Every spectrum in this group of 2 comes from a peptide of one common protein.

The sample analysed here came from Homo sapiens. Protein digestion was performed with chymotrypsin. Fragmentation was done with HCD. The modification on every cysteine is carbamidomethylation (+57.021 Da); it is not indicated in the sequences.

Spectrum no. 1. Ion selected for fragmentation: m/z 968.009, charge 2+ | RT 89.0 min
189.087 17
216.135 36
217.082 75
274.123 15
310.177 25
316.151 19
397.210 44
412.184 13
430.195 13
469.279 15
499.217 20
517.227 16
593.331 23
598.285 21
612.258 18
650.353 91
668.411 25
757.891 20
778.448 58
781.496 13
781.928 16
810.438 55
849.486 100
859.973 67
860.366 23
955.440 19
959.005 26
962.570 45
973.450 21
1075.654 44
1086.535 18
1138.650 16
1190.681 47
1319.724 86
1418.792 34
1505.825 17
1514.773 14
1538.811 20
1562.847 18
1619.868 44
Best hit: SEVGGSVEDLIAKGPVSKY
Estimated probability: 99%
Could also be: none found
What each peak is: a2 = 189.087, internal-SK = 216.135, b2 = 217.082, y2 = 310.177, b3 = 316.151, y3 = 397.210, b5-H2O = 412.184, b5 = 430.195, b6-H2O = 499.217, b6 = 517.227, y5 = 593.331, b7-H2O = 598.285, y6 = 650.353, y7 = 778.448, y15 2+ = 781.928, y16 2+ = 810.438, y8 = 849.486, y17 2+ = 859.973, b9 = 860.366, b10-H2O = 955.440, p-H2O 2+ = 959.005, y9 = 962.570, b10 = 973.450, y10 = 1075.654, b11 = 1086.535, y11 = 1190.681, y12 = 1319.724, y13 = 1418.792, y14 = 1505.825, b16 = 1538.811, y15 = 1562.847, y16 = 1619.868

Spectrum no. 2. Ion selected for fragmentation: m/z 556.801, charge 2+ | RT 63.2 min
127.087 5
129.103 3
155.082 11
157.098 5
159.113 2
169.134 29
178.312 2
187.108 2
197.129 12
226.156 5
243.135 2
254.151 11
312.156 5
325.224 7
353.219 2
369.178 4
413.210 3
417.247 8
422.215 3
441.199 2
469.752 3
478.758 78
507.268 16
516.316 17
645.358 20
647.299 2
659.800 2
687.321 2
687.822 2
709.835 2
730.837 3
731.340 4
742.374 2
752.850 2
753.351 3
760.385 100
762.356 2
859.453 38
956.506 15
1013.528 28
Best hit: VGPVDEVREL
Estimated probability: 99%
Could also be: none found
What each peak is: internal-GP-CO = 127.087, a2 = 129.103, internal-GP = 155.082, b2 = 157.098, internal-PV-CO = 169.134, internal-PV = 197.129, a3 = 226.156, y2-H2O = 243.135, b3 = 254.151, internal-PVD = 312.156, a4 = 325.224, b4 = 353.219, internal-GPVD = 369.178, y3 = 417.247, internal-PVDE = 441.199, y8-H2O 2+ = 469.752, y8 2+ = 478.758, y9 2+ = 507.268, y4 = 516.316, y5 = 645.358, y6-H2O = 742.374, y6 = 760.385, y7 = 859.453, y8 = 956.506, y9 = 1013.528

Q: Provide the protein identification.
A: Cathepsin D (CTSD, P07339).

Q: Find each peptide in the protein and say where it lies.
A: SEVGGSVEDLIAKGPVSKY (37-55), VGPVDEVREL (302-311).

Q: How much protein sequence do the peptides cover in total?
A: Of the 412 residues in the protein, the peptides cover 29, or 7%.